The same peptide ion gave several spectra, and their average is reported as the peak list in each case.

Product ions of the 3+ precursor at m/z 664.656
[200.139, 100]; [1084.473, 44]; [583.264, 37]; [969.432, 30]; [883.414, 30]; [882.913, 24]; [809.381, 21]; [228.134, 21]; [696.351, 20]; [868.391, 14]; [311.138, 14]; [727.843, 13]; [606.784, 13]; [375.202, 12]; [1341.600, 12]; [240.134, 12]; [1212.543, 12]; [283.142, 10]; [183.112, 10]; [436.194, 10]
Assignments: 200.14 = a2 | 228.13 = b2 | 283.14 = FY-CO internal | 311.14 = FY internal | 375.20 = b3 | 436.19 = y3 | 583.26 = y4 | 606.78 = y10++ | 696.35 = y5 | 727.84 = y12++ | 809.38 = y13++ | 868.39 = y7 | 882.91 = y14++ | 883.41 = y14++ isotope | 969.43 = y8 | 1084.47 = y9 | 1212.54 = y10 | 1341.60 = y11
Candidate: NLFYIEKDTGDIFC[+57.0215]TR, 0.99
Monoisotopic mass: 1990.9459 Da | Cleavages seen: 11 of 15 | Taxon: Homo sapiens | Stretches of unproven order: N1-L2, G10-D11, C14-R16

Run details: Sample source (organism): Homo sapiens. Fragmentation: HCD.